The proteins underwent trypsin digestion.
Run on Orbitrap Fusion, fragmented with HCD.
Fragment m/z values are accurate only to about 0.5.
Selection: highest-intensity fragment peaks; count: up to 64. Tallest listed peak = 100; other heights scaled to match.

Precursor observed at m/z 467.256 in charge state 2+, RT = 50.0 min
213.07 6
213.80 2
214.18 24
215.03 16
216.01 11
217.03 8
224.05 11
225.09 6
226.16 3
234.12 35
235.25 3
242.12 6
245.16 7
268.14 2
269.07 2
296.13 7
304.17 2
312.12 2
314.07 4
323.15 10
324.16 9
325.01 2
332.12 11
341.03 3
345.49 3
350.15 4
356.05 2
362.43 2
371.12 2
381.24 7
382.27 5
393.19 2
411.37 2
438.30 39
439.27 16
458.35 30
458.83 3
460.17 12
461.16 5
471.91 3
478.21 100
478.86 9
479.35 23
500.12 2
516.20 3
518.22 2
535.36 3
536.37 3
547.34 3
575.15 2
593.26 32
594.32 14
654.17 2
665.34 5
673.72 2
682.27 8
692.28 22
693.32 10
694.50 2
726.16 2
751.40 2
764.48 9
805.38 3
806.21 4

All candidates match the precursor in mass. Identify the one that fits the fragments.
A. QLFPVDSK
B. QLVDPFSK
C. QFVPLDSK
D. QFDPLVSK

Answer: B

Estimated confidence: very high
What each peak is: y4 = 478.21, b4-H2O = 438.30, y2 = 234.12, y5 = 593.26, precursor-H2O 2+ = 458.35, a2 = 214.18, y6 = 692.28, b4-H2O M+1 = 439.27, y5 M+1 = 594.32, y4-H2O = 460.17, b2-H2O = 224.05, y6 M+1 = 693.32, b3-H2O = 323.15, b6-H2O = 682.27, y3 = 381.24, b2 = 242.12, y7 = 805.38, b5-H2O = 535.36